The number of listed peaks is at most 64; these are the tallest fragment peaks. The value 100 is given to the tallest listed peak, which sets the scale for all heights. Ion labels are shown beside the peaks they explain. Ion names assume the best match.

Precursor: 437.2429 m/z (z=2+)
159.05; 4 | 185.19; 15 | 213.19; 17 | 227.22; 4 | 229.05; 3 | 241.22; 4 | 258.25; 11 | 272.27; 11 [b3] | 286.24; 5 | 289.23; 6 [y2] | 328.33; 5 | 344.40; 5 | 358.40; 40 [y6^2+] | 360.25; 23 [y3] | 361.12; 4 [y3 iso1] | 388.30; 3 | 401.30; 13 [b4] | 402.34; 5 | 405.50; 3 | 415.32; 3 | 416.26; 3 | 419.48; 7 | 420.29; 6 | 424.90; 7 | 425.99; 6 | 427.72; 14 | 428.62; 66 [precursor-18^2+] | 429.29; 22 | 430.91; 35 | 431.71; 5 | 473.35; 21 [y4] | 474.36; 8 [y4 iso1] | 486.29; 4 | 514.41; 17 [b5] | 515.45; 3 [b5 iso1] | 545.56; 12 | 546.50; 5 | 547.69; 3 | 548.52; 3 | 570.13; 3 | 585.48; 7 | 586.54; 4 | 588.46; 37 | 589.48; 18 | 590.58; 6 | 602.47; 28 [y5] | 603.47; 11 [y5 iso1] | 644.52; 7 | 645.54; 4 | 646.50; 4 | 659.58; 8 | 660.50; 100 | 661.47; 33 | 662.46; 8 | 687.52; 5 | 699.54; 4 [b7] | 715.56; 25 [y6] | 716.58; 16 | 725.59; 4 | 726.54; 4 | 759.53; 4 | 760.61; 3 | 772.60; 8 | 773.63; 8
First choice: SALELANR (prob. 99%)
Precursor mass error: -0.4 ppm
Bond coverage: 6 of 7
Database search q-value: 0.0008
Source protein: Macro domain-containing protein (SELMODRAFT_113024, D8SBP6)
Residues whose order the peaks leave open: S1-A2

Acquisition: The sample was obtained from Selaginella moellendorffii. Experimental condition: run type: fraction series; material: green tissue; extract: native protein extract, size exclusion chromatography; fraction: SEC fraction 04. For digestion, trypsin was used. The data come from Orbitrap Fusion Lumos. MS2 resolution: low (0.5 m/z tolerance).